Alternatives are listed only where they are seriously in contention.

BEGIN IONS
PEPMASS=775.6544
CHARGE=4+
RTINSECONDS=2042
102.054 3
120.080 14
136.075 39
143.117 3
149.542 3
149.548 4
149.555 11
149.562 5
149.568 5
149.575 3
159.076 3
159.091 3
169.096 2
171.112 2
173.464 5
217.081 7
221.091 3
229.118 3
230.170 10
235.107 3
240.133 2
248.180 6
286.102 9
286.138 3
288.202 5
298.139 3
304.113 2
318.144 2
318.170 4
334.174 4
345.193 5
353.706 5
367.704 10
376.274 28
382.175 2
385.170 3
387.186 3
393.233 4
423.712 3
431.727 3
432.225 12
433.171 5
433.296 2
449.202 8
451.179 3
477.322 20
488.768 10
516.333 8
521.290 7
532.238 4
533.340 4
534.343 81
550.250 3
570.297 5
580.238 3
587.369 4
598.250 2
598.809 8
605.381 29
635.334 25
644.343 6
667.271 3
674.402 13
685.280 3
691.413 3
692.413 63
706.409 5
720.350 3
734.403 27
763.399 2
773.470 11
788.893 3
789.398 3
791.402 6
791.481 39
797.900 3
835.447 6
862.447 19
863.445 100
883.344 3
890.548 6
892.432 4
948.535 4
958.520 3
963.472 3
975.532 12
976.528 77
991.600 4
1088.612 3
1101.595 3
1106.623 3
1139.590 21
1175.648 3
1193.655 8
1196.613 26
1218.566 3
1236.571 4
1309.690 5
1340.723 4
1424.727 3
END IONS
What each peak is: 102.054 -> imm. E, 120.080 -> imm. F, 136.075 -> imm. Y, 143.117 -> int. GL-CO, 159.076 -> int. SA, 171.112 -> int. GL, 217.081 -> int. DT, 221.091 -> int. YG, 229.118 -> int. VE, 230.170 -> whole tag, 235.107 -> int. SF, 286.102 -> int. DTS-H2O, 286.138 -> int. GLD, 304.113 -> int. DTS, 334.174 -> int. LYG, 376.274 -> y1, 382.175 -> int. SFF, 387.186 -> int. GLDT, 393.233 -> b1, 449.202 -> int. YGLD, 451.179 -> int. DTSF, 477.322 -> y2, 516.333 -> y3-H2O, 521.290 -> b2, 534.343 -> y3, 587.369 -> y4-H2O, 605.381 -> y4, 635.334 -> b3, 674.402 -> y5-H2O, 692.413 -> y5, 706.409 -> a4, 734.403 -> b4, 773.470 -> y6-H2O, 791.481 -> y6, 835.447 -> a5, 863.445 -> b5, 890.548 -> y7, 948.535 -> a6, 958.520 -> b6-H2O, 976.528 -> b6, 991.600 -> y8, 1088.612 -> y9-H2O, 1106.623 -> y9, 1139.590 -> b7, 1175.648 -> y10-H2O, 1193.655 -> y10, 1196.613 -> b8, 1309.690 -> b9, 1340.723 -> y11, 1424.727 -> b10
Plausible peptides: {"[TMT6plex]-YQNVELYGLDTSFFSDTVVSAGTK[TMT6plex]": "very high, 99%"}
Modifications: a TMT 6/10/11-plex tag on the N-terminus and a TMT 6/10/11-plex tag on K24
Chemical formula: C135[13C]8H217N29[15N]2O45
Precursor error: +1.0 ppm
Protein's organism: Chaetomium thermophilum
Precursor neutral mass: 3098.588 Da

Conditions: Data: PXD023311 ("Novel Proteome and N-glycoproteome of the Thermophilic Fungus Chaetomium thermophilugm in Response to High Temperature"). The sample was obtained from Thermochaetoides thermophila. Sample conditions: strain: CGMCC 3.17990; material: mycelium; medium: CCM medium; time: 3 days growth; temperature: 30, 50 and 55 °C mixed in one TMT set; fraction: 8. The proteins had been digested by trypsin. Note that the data were acquired on Q Exactive Plus with HCD fragmentation.